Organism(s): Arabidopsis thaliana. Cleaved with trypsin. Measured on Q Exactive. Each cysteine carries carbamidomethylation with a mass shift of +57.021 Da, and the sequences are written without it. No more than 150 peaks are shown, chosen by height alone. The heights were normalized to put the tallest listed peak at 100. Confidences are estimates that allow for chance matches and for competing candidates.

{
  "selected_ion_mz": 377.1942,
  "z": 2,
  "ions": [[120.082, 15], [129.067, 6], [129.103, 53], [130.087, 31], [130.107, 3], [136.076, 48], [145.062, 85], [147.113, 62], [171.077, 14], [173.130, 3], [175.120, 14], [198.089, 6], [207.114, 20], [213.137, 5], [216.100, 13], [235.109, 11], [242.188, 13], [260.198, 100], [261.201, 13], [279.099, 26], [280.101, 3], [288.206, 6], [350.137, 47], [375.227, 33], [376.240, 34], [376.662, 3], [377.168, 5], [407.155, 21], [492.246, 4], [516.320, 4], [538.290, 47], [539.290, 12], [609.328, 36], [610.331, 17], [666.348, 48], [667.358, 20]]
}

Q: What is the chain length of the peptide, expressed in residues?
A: Length: 7 residues.

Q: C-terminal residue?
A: Lysine, symbol K.

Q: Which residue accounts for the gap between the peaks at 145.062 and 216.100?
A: The residue mass of alanine (A) is 71.037, which matches the gap of 71.038.

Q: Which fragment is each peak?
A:
147.113: y1 +K
260.198: y2 +L
375.227: y3 +D
538.290: y4 +Y
609.328: y5 +A
666.348: y6 +G
145.062: b2 +SG
216.100: b3 +A
129.103: y1-18
130.087: y1-17
242.188: y2-18
198.089: b3-18
129.067: internal GA
207.114: internal AY-28
235.109: internal AY
279.099: internal YD
350.137: internal AYD
136.076: Y immonium
130.107: y1-18 M+1
261.201: y2 M+1
280.101: internal YD M+1
539.290: y4 M+1
610.331: y5 M+1

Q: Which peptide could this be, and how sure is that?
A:
* SGAYDLK (confident, 99%)

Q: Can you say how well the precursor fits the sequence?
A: The m/z should be 377.1925 in theory, so the error is +4.5 ppm.

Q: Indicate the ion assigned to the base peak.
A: That's y2 at m/z 260.198, in other words the last 2 residues (LK), charge 1+.